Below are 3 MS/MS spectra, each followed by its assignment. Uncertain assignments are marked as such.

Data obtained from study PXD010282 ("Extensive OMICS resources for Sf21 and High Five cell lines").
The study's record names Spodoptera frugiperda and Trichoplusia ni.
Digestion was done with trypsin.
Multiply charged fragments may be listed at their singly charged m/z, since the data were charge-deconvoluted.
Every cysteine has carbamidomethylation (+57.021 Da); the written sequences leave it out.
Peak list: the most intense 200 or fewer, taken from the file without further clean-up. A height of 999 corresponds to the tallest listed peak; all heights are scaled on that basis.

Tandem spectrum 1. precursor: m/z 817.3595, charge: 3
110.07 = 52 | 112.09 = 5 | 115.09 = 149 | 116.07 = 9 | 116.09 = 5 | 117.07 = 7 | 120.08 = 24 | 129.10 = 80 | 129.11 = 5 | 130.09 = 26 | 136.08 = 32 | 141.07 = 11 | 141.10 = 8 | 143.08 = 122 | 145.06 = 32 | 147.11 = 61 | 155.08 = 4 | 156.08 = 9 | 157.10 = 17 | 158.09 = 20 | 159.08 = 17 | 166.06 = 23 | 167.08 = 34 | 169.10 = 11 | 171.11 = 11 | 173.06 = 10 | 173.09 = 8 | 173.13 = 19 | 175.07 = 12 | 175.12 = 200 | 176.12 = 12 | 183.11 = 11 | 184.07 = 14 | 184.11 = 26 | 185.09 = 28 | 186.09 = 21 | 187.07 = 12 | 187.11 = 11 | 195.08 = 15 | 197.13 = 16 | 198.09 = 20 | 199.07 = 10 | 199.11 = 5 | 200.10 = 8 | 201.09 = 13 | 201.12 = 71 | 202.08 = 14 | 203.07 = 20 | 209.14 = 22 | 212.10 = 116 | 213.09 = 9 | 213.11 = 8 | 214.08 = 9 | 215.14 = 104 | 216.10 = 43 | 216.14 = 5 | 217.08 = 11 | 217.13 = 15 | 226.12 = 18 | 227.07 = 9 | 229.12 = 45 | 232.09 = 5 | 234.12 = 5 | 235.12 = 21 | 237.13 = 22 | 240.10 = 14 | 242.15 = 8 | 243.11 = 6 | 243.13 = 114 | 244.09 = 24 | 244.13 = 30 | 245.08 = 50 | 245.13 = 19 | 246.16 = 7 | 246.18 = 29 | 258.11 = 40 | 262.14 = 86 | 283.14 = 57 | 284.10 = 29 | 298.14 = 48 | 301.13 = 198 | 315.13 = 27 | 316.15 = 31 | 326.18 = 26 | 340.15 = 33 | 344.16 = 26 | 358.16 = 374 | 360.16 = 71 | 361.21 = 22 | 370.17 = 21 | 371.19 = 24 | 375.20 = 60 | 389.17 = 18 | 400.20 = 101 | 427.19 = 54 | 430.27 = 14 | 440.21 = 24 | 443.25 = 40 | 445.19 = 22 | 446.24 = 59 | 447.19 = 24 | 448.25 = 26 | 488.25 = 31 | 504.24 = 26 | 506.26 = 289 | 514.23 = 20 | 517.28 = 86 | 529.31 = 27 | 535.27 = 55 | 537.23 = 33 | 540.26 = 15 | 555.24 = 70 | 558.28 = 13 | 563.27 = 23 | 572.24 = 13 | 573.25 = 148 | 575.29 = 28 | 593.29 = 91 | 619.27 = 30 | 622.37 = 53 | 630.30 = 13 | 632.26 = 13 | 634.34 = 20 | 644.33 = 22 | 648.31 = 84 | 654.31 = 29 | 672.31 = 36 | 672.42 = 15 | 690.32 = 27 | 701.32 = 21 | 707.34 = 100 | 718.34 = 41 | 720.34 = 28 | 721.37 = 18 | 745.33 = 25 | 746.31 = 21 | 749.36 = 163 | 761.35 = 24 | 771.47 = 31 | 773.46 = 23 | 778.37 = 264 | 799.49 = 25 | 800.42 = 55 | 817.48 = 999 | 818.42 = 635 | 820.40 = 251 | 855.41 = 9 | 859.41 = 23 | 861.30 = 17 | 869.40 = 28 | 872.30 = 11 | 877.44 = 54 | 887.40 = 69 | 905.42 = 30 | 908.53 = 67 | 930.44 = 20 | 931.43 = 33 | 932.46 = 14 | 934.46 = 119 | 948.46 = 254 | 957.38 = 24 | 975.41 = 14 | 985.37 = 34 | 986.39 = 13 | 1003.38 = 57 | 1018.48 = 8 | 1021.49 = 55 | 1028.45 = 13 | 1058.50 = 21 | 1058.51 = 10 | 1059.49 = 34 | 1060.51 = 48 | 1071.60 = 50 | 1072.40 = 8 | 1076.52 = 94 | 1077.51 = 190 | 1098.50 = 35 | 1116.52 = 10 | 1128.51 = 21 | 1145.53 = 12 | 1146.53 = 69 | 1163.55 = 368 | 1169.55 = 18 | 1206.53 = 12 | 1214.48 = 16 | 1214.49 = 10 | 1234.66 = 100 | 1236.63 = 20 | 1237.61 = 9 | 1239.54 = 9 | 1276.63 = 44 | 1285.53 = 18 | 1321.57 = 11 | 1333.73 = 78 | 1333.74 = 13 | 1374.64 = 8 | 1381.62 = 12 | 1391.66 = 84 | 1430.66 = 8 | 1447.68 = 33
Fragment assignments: 147.11 (y_1 +K) | 262.14 (y_2 +D) | 506.26 (y_4 +PF) | 593.29 (y_5 +S) | 707.34 (y_6 +N) | 778.37 (y_7 +A) | 877.44 (y_8 +V) | 934.46 (y_9 +G) | 1021.49 (y_10 +S) | 1447.68 (y_15) | 143.08 (b_2 +AA) | 258.11 (b_3 +D) | 315.13 (b_4 +G) | 1003.38 (b_10) | 1214.48 (b_12 +PN) | 1285.53 (b_13 +A) | 129.10 (y_1-H2O) | 130.09 (y_1-NH3) | 244.13 (y_2-H2O) | 488.25 (y_4-H2O) | 575.29 (y_5-H2O) | 690.32 (y_6-NH3) | 761.35 (y_7-NH3) | 1060.51 (y_11-H2O) | 1430.66 (y_15-NH3) | 932.46 (y_19-H2O++) | 240.10 (b_3-H2O) | 872.30 (b_9-H2O) | 905.42 (b_10-H3PO4) | 985.37 (b_10-H2O) | 115.09 (a_2) | 184.07 (GSG-H2O internal) | 198.09 (ASG-H2O internal) | 202.08 (GSG internal) | 214.08 (SGS-H2O internal) | 216.10 (ASG internal) | 232.09 (SGS internal) | 244.09 (ADG internal) | 283.14 (PNA internal) | 360.16 (PFD internal) | 370.17 (PNAS internal) | 447.19 (SPFD internal) | 110.07 (imm H) | 120.08 (imm F) | 116.09 (a_2 13C)
First choice: AADGSS(ph)PHSLPNASGSGVANSPFDK, 75%; or AADGS(ph)SPHSLPNASGSGVANSPFDK, 15%; or AADGSSPHS(ph)LPNASGSGVANSPFDK, 10%

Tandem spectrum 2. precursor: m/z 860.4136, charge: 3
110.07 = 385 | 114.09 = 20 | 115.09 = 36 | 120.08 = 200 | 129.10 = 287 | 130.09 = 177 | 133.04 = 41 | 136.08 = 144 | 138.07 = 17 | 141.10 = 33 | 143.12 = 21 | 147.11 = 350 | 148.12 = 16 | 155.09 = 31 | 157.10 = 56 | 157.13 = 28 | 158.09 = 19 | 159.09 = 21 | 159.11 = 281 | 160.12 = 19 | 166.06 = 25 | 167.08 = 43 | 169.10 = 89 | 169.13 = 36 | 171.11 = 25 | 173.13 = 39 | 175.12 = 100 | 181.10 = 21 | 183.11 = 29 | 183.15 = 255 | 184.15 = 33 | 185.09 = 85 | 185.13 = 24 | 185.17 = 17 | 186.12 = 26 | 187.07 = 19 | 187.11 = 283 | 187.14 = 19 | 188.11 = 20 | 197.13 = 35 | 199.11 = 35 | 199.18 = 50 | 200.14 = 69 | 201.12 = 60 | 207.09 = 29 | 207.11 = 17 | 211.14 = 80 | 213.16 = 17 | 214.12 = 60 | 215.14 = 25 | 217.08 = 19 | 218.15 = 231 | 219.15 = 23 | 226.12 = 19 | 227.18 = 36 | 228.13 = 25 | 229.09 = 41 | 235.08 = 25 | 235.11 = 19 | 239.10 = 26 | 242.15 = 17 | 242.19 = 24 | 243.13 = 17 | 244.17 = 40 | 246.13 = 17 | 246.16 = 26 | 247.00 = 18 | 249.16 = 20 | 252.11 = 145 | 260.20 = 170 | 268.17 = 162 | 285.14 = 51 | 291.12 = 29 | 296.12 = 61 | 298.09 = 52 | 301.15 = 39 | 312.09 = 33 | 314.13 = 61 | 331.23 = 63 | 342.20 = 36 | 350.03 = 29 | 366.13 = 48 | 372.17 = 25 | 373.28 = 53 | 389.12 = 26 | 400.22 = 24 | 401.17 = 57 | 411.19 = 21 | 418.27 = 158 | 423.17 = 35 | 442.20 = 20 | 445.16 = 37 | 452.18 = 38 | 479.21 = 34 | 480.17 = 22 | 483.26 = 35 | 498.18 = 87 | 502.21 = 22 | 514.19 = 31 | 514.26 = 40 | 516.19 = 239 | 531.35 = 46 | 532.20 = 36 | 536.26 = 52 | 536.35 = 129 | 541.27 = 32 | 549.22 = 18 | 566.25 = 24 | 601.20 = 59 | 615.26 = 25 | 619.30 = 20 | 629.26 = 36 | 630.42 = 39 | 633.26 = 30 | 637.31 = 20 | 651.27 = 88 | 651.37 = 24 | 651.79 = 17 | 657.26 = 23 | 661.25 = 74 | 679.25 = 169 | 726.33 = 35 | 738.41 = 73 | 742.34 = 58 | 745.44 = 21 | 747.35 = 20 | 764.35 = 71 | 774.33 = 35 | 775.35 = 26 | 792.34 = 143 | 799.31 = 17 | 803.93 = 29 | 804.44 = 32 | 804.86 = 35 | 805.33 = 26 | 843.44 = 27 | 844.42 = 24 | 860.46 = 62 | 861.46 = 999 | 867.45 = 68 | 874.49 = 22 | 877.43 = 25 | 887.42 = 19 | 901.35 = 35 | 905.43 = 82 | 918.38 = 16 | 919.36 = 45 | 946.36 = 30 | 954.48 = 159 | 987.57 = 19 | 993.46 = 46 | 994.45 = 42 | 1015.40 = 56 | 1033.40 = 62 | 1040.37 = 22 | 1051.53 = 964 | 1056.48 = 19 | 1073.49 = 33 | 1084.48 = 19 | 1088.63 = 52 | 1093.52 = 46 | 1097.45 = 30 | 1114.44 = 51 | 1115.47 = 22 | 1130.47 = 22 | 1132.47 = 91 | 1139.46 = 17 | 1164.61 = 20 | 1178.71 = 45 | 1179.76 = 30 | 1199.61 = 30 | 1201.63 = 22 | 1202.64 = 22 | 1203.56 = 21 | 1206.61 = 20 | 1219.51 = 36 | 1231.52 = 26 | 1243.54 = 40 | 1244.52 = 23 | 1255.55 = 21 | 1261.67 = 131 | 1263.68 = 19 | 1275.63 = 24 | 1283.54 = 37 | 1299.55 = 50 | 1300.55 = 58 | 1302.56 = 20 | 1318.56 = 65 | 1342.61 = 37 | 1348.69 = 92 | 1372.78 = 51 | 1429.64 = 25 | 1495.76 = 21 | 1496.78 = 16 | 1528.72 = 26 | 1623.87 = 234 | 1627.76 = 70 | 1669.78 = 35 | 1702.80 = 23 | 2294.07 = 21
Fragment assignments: 147.11 (y_1 +K) | 260.20 (y_2 +L) | 373.28 (y_3 +I) | 187.14 (y_3++) | 536.35 (y_4 +Y) | 651.37 (y_5 +D) | 738.41 (y_6 +S) | 867.45 (y_7 +E) | 954.48 (y_8 +S) | 1051.53 (y_9 +P) | 1164.61 (y_10 +I) | 1261.67 (y_11 +P) | 1348.69 (y_12 +S) | 1495.76 (y_13 +F) | 2294.07 (y_19) | 187.11 (b_2 +VS) | 400.22 (b_4 +VN) | 514.26 (b_5 +N) | 1084.48 (b_9) | 1318.56 (b_11 +FS) | 129.10 (y_1-H2O) | 130.09 (y_1-NH3) | 242.19 (y_2-H2O) | 169.10 (b_2-H2O) | 268.17 (b_3-H2O) | 1300.55 (b_11-H2O) | 651.27 (b_11-NH3++) | 804.86 (b_14-NH3++) | 159.11 (a_2) | 1056.48 (a_9) | 157.10 (SP-CO internal) | 167.08 (SP-H2O internal) | 183.15 (PI-CO internal) | 185.09 (SP internal) | 186.12 (VN-CO internal) | 199.18 (IL-CO internal) | 207.11 (FS-CO internal) | 211.14 (PI internal) | 214.12 (VN internal) | 217.08 (SE internal) | 227.18 (IL internal) | 229.09 (NN internal) | 235.11 (FS internal) | 285.14 (HF internal) | 296.12 (PSE-H2O internal) | 301.15 (SVN internal) | 314.13 (PSE internal) | 366.13 (SDY internal) | 372.17 (HFS internal) | 389.12 (NNC internal) | 401.17 (PSES internal) | 445.16 (CHF internal) | 479.21 (SDYI internal) | 502.21 (NNCI internal) | 516.19 (PSESD internal) | 532.20 (CHFS internal) | 679.25 (PSESDY internal) | 110.07 (imm H) | 120.08 (imm F) | 133.04 (imm C(cam)) | 136.08 (imm Y) | 148.12 (y_1 13C) | 160.12 (a_2 13C) | 184.15 (PI-CO internal 13C) | 188.11 (b_2 13C) | 1496.78 (y_13 13C)
First choice: VSVNNCICHFSPIPSESDYILK, 99%

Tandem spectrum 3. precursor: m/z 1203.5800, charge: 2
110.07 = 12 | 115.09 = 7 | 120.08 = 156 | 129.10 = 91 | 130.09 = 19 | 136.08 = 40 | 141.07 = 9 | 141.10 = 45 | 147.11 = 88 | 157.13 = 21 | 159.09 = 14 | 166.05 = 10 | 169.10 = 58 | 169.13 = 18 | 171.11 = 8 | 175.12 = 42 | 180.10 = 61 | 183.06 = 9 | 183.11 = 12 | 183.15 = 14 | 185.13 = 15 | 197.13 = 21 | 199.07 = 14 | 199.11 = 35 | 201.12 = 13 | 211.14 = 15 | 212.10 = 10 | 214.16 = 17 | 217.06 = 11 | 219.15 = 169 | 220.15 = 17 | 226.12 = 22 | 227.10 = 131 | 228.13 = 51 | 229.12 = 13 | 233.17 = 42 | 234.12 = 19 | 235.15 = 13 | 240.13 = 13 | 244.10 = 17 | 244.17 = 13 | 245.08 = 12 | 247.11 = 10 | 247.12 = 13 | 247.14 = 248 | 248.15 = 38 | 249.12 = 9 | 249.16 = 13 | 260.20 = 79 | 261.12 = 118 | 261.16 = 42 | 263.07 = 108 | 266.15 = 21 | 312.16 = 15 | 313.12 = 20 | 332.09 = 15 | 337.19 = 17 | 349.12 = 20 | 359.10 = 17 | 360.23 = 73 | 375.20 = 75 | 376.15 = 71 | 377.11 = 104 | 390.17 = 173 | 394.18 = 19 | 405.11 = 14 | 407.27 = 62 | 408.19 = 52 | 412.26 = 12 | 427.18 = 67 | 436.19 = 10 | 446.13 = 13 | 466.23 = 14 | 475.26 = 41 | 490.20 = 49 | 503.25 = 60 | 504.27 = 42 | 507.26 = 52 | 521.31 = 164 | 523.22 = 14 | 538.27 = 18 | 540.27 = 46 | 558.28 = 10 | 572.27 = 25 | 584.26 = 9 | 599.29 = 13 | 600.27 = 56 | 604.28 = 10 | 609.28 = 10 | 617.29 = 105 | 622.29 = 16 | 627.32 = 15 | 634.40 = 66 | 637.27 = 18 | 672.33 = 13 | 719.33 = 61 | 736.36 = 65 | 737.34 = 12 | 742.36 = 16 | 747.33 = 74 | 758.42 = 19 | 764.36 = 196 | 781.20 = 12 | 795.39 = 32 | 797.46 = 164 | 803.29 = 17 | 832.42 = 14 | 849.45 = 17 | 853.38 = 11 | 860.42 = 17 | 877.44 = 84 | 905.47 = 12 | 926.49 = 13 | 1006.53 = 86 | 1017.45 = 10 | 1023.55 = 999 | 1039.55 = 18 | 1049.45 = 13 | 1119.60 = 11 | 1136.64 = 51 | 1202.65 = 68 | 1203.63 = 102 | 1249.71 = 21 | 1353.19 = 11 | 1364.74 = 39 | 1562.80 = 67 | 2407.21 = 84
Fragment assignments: 147.11 (y_1 +K) | 260.20 (y_2 +I) | 407.27 (y_3 +F) | 521.31 (y_4 +N) | 634.40 (y_5 +L) | 797.46 (y_6 +Y) | 926.49 (y_7 +E) | 247.14 (b_2 +VF) | 360.23 (b_3 +I) | 507.26 (b_4 +M(ox)) | 622.29 (b_5 +D) | 129.10 (y_1-H2O) | 130.09 (y_1-NH3) | 604.28 (b_5-H2O) | 219.15 (a_2) | 375.20 (LNF internal) | 376.15 (IM(ox)D internal) | 405.11 (N(deam)CE internal) | 408.19 (FIM(ox) internal) | 523.22 (FIM(ox)D internal) | 538.27 (YLNF internal) | 120.08 (imm F) | 136.08 (imm Y) | 220.15 (a_2 13C) | 248.15 (b_2 13C)
First choice: VFIM(ox)DN(deam)CEDLILEYLNFIK, 85%; or none of these, 15%